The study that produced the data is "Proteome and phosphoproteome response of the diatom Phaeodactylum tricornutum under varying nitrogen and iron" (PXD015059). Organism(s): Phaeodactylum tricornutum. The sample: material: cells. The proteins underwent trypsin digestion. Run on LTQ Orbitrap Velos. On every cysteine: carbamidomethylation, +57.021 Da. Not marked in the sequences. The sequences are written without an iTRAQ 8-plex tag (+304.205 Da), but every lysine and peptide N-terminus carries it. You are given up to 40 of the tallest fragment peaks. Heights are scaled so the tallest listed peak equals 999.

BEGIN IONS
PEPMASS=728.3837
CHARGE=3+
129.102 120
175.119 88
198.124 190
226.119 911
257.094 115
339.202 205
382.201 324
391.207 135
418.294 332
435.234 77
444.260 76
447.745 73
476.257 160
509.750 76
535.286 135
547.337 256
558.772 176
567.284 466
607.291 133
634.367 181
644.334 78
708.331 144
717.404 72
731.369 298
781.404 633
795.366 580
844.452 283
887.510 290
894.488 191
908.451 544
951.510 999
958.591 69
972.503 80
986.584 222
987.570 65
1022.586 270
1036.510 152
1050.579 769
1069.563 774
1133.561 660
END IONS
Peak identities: y1 at 175.12, y3 at 435.23, y5 at 607.29, y6 at 708.33, y7 at 795.37, y8 at 908.45, y9 at 1036.51, y10 at 1133.56, y10²⁺ at 567.28, b1 at 418.29, b2 at 547.34, b3 at 634.37, b4 at 781.40, b5 at 894.49, b6 at 951.51, b7 at 1050.58, y6-CH4SO at 644.33, y7-CH4SO at 731.37, y8-CH4SO at 844.45, y9-CH4SO at 972.50, y9-H2O²⁺ at 509.75, y10-CH4SO at 1069.56, y10-CH4SO²⁺ at 535.29, y10-NH3²⁺ at 558.77, b4-CH4SO at 717.40, b6-CH4SO at 887.51, b7-CH4SO at 986.58, a7 at 1022.59, PQ-CO internal at 198.12, PQ internal at 226.12, PQL internal at 339.20
Candidates, best first:
1. IESM[Oxidation]LGVPQLSTGDM[Oxidation]LR (confident)
PTMs: oxidation on M4 and oxidation on M15 | Molecular formula: C85[13C]7H159N24[15N]O31S2 | Bond coverage: 14 of 16 | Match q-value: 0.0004 | From protein: Adenylate kinase active site lid domain-containing protein (PTTT1_LOCUS12853, A0A8J9T915) | Position in protein: 18-34 | Protein's organism: Phaeodactylum tricornutum | Observed mass: 2182.129 Da | Order not fixed by the main ion series: G13-D14, M15-L16